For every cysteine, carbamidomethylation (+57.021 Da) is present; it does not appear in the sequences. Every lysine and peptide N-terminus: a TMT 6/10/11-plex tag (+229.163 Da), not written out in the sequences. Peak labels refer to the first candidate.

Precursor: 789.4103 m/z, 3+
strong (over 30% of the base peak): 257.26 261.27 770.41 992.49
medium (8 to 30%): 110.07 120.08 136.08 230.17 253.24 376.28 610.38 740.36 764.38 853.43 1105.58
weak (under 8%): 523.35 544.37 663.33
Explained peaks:
mz,ion
120.08,immonium F
136.08,immonium Y
230.17,whole tag
376.28,y1
523.35,y2
610.38,y3
663.33,b4
764.38,b5
770.41,y4
992.49,b7
1105.58,b8
Sequence: VCSSTLDIYTNICSFK [99%]
Modified residues: only the fixed ones
Formula: C98[13C]8H170N22[15N]2O32S2
Calculated mass: 2365.2064 Da
Precursor error: +1.1 ppm
Backbone bonds with an ion: 8 of 15
Organism: Mytilus galloprovincialis
Observed mass: 2365.209 Da

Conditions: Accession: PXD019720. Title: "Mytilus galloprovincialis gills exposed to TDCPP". Biological source: Mytilus galloprovincialis. The peptides come from proteins digested with trypsin. Run on LTQ Orbitrap Elite.